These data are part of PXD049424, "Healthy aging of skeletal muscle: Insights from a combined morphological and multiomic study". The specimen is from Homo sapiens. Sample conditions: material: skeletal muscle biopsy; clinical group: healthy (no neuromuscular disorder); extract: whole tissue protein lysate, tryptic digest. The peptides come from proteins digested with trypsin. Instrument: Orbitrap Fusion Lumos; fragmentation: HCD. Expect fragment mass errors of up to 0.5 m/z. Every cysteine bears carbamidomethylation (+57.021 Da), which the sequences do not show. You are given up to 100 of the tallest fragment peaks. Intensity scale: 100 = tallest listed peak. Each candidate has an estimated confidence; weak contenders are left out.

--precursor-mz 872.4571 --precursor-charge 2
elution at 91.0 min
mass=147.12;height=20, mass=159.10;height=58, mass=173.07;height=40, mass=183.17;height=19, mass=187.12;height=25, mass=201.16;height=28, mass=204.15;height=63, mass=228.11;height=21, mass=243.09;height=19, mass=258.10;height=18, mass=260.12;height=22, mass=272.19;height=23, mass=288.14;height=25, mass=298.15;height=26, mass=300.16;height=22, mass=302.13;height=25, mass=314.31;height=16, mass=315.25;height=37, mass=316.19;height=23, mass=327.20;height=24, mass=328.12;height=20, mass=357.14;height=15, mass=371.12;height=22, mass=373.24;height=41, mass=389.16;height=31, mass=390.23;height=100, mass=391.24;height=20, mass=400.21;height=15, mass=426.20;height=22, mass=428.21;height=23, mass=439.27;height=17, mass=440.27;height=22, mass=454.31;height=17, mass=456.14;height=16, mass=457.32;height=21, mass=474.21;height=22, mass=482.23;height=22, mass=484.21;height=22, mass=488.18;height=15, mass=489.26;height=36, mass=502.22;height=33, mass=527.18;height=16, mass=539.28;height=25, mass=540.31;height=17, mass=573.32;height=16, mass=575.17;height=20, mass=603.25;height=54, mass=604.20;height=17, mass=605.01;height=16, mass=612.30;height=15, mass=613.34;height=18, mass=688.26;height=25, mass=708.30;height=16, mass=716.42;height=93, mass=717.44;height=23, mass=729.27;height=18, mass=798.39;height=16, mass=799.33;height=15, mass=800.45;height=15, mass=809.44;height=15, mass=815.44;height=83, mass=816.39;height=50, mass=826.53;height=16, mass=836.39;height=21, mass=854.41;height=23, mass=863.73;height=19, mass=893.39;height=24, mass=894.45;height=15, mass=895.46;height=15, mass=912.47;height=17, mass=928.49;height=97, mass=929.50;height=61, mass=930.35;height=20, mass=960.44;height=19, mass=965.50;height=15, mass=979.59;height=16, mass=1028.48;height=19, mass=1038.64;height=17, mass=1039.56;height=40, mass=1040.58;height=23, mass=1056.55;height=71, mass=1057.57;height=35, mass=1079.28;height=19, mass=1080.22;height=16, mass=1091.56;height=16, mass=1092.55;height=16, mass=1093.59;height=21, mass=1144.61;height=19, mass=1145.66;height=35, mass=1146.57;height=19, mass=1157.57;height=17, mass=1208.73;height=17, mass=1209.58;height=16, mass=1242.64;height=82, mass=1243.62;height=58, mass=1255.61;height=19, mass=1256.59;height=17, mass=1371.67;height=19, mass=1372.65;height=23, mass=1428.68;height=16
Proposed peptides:
1) LSDGEWQLVLNVWGK [99%]
Calculated mass: 1742.8992 Da
Mass error: +0.3 ppm
Share of listed intensity explained: 53%
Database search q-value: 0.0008
Species: Homo sapiens
Termini: one end was not made by the enzyme
Fragment matches: y3 390.23, y8 928.49, y6 716.42, y7 815.44, y10 1242.64, y9 1056.55, y2 204.15, imm(W) 159.10, y10 13C 1243.62, y5 603.25, b4 373.24, a2 173.07, y9-NH3 1039.56, y4 489.26, y9 13C 1057.57, b5 502.22, b2 201.16, b3-H2O 298.15, b6 688.26, y2-NH3 187.12, a3 288.14, y6 13C 717.44, y9-NH3 13C 1040.58, b3 316.19, a5 474.21, b5-H2O 484.21, y3 13C 391.24, y1 147.12, b2-H2O 183.17, y11 1371.67, b9 1028.48, b11 1255.61, parent-H2O²⁺ 863.73, b8-NH3 912.47, y5 13C 604.20, b11 13C 1256.59, b7-H2O 798.39, y12 1428.68